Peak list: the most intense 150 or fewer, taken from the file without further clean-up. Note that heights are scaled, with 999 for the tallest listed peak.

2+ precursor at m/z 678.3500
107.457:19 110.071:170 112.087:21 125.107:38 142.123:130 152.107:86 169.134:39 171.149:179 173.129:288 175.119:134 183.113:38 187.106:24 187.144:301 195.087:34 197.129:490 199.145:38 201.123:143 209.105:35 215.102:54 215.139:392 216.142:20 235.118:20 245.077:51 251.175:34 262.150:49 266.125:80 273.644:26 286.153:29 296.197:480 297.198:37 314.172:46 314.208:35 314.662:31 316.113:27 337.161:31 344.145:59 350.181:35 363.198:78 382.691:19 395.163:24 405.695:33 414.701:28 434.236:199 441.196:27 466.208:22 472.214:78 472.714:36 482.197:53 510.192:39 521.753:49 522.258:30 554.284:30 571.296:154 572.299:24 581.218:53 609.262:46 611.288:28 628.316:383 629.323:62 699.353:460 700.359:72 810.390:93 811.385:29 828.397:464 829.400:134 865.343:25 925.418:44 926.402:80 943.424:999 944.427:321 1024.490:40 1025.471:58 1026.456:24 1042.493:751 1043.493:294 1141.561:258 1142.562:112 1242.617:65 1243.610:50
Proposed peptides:
  LTVVDEAGHATSR (prob. 99%)
Molecular formula: C56H94N18O21
Error: +1.0 ppm
Share of listed intensity explained: 91%
Neutral mass: 1354.685 Da
Order not fixed by the main ion series: none
Marked peaks:
* 110.071 = immonium H
* 112.087 = immonium R-NH3
* 171.149 = int(VV-CO)
* 173.129 = int(TV-CO)
* 175.119 = y1+
* 183.113 = int(TV-H2O)
* 187.144 = a2+
* 195.087 = int(GH)
* 197.129 = b2-H2O+
* 199.145 = int(VV)
* 201.123 = int(TV)
* 209.105 = int(HA)
* 215.102 = int(VD)
* 215.139 = b2+
* 216.142 = b2+ M+1
* 245.077 = int(DE)
* 262.150 = y2+
* 266.125 = int(AGH)
* 296.197 = b3-H2O+
* 297.198 = b3-H2O+ M+1
* 314.172 = int(VVD)
* 314.208 = b3+
* 314.662 = y6++
* 316.113 = int(DEA)
* 337.161 = int(AGHA)
* 344.145 = int(VDE)
* 350.181 = y7++
* 363.198 = y3+
* 405.695 = y8-H2O++
* 414.701 = y8++
* 434.236 = y4+
* 472.214 = y9++
* 472.714 = y9++ M+1
* 521.753 = y10++
* 522.258 = y10++ M+1
* 571.296 = y5+
* 572.299 = y5+ M+1
* 611.288 = y6-NH3+
* 628.316 = y6+
* 629.323 = y6+ M+1
* 699.353 = y7+
* 700.359 = y7+ M+1
* 810.390 = y8-H2O+
* 828.397 = y8+
* 829.400 = y8+ M+1
* 925.418 = y9-H2O+
* 926.402 = y9-NH3+
* 943.424 = y9+
* 944.427 = y9+ M+1
* 1024.490 = y10-H2O+
* 1025.471 = y10-NH3+
* 1042.493 = y10+
* 1043.493 = y10+ M+1
* 1141.561 = y11+
* 1142.562 = y11+ M+1
* 1242.617 = y12+
* 1243.610 = y12+ M+1

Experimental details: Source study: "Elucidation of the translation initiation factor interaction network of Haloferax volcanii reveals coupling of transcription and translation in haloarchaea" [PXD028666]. The sample derives from Haloferax volcanii. Nickel-chelating Sepharose affinity eluates dialyzed, trypsin digested, C18 desalted; nanoLC on 50 cm C18 column, Orbitrap Velos Pro, data-dependent CID or HCD MS/MS; Proteome Discoverer SEQUEST search. Recorded for this sample: material: cytoplasmic extract, nickel affinity eluate; extract: His6-tag co-affinity isolation, tryptic digest. Peptides were produced with trypsin as the protease. The instrument in this experiment was LTQ Orbitrap Velos; ions were fragmented by HCD.